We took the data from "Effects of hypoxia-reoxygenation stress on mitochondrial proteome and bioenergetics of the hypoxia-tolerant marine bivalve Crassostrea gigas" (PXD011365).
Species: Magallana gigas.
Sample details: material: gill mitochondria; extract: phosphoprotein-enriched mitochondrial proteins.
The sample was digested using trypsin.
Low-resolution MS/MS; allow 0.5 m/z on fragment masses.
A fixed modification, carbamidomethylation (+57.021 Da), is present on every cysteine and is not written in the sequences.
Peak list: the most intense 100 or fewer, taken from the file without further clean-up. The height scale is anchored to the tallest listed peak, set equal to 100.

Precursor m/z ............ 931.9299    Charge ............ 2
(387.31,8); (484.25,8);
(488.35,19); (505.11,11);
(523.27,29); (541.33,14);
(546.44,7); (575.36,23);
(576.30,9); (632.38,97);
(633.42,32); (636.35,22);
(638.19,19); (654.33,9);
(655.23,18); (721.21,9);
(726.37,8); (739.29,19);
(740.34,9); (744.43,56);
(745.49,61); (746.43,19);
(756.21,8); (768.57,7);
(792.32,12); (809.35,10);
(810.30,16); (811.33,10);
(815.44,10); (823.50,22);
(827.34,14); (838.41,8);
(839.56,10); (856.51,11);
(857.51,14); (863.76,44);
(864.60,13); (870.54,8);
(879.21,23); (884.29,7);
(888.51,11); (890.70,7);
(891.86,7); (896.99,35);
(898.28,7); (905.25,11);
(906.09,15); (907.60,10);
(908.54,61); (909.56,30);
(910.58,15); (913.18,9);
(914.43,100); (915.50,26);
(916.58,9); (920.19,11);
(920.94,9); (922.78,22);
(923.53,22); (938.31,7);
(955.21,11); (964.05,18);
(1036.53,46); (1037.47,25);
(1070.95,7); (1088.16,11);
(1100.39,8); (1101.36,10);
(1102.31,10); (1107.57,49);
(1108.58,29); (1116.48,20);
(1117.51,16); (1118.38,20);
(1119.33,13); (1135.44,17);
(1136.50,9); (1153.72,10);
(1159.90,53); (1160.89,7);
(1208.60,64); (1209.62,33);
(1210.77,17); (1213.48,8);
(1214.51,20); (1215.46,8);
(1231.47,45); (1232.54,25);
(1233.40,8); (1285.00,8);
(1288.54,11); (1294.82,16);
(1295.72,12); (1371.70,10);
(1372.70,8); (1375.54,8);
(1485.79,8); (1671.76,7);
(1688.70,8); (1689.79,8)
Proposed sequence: GCCNYTAQYLGSTLVR (high, 99%)
PTMs: only the fixed ones | Chemical formula: C78H123N23O26S2 | Monoisotopic mass: 1861.8451 Da
Assignments: 387.31 is y3 | 488.35 is y4 | 575.36 is y5 | 632.38 is y6 | 745.49 is y7 | 908.54 is y8 | 1036.53 is y9 | 1107.57 is y10 | 1208.60 is y11 | 1371.70 is y12 | 1485.79 is y13 | 823.50 is y14²⁺ | 655.23 is b5 | 756.21 is b6 | 827.34 is b7 | 955.21 is b8 | 1118.38 is b9 | 1231.47 is b10 | 1288.54 is b11 | 1375.54 is b12 | 1688.70 is b15 | 638.19 is b5-NH3 | 739.29 is b6-NH3 | 809.35 is b7-H2O | 810.30 is b7-NH3 | 938.31 is b8-NH3 | 1100.39 is b9-H2O | 1101.36 is b9-NH3 | 1213.48 is b10-H2O | 1214.51 is b10-NH3 | 1671.76 is b15-NH3 | 922.78 is precursor-H2O²⁺ | 576.30 is y5 13C | 633.42 is y6 13C | 740.34 is b6-NH3 13C | 746.43 is y7 13C | 811.33 is b7-NH3 13C | 909.56 is y8 13C | 1037.47 is y9 13C | 1108.58 is y10 13C | 1119.33 is b9 13C | 1209.62 is y11 13C | 1215.46 is b10-NH3 13C | 1232.54 is b10 13C | 1372.70 is y12 13C | 1689.79 is b15 13C